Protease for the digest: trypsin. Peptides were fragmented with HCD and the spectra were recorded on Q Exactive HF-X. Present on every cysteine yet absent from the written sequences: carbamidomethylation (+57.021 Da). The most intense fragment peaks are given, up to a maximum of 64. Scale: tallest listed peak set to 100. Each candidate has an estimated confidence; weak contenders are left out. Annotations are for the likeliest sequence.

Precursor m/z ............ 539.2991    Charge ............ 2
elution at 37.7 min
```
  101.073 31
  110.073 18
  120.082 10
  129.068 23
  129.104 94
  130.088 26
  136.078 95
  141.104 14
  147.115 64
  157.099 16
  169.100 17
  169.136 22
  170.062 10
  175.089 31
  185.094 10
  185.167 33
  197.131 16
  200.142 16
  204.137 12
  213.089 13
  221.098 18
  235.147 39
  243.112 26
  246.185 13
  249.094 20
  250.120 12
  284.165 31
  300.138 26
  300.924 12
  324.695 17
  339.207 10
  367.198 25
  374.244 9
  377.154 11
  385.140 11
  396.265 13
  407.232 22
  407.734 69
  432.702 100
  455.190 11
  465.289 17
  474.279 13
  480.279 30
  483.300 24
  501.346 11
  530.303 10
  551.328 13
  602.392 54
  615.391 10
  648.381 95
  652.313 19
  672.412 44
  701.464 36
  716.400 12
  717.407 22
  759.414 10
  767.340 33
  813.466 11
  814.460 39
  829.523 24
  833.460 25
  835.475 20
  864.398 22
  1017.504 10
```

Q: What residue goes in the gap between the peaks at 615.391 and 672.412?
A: A residue mass of 57.021, that of glycine (G), matches the observed gap of 57.021.

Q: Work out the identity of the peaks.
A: 147.115 = y1; 374.244 = y3; 615.391 = y5; 672.412 = y6; 835.475 = y7; 129.068 = b2; 243.112 = b3; 129.104 = y1-H2O; 130.088 = y1-NH3; 101.073 = a2; 136.078 = immonium Y

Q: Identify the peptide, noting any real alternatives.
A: AGNYGLQNIK (confidence 90%)
Likely co-fragmented peptide: M[Oxidation]TQVTAALVK, 2+, precursor 539.30. Ions: 246.185 = y2; 249.094 = b2; 377.154 = b3; 501.346 = y5; 602.392 = y6; 701.464 = y7; 829.523 = y8